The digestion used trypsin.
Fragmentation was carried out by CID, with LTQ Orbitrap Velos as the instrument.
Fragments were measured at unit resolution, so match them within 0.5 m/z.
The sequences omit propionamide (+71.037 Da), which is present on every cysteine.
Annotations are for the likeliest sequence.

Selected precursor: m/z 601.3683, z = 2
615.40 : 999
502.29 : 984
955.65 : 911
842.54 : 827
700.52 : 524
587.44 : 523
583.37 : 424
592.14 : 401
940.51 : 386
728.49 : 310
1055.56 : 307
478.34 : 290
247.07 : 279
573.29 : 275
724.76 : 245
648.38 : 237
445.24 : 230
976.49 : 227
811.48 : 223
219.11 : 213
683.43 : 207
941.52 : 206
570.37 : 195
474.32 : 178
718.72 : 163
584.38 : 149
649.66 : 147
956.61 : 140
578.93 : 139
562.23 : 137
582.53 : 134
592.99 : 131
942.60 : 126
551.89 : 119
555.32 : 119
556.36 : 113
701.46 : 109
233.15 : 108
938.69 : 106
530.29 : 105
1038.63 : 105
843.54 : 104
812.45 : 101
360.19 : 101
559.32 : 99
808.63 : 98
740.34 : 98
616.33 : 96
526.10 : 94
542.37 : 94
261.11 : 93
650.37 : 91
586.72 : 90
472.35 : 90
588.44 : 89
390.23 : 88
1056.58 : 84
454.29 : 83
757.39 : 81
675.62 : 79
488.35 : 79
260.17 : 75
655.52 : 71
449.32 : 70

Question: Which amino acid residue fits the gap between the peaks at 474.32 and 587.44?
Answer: A residue mass of 113.08, that of leucine or isoleucine (L/I), matches the observed gap of 113.12.

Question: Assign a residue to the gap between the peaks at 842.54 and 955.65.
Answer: The spacing of 113.11 matches leucine or isoleucine (L/I), whose residue mass is 113.08.

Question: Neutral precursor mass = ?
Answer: Multiplying (m/z − 1.00728) by 2 gives a neutral mass of 1200.722 Da.

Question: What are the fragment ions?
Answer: {"y2 +IK": 260.17, "y4 +NA": 445.24, "y5 +G": 502.29, "y6 +I": 615.40, "y7 +L": 728.49, "y8 +N": 842.54, "y9 +I": 955.65, "y9++": 478.34, "y10++ +F": 551.89, "b2 +VF": 247.07, "b3 +I": 360.19, "b4 +N": 474.32, "b5 +L": 587.44, "b6 +I": 700.52, "b7 +G": 757.39, "b10 +NAI": 1055.56, "b5-NH3": 570.37, "b6-NH3": 683.43, "b10-NH3": 1038.63, "a2": 219.11, "precursor-H2O++": 592.14, "b5 iso1": 588.44, "y6 iso1": 616.33, "b6 iso1": 701.46, "y8 iso1": 843.54, "y9 iso1": 956.61, "b10 iso1": 1056.58}

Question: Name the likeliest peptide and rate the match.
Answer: VFINLIGNAIK
Conf.: confident, 99%

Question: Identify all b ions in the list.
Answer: b2, b3, b4, b5, b6, b7 and b10.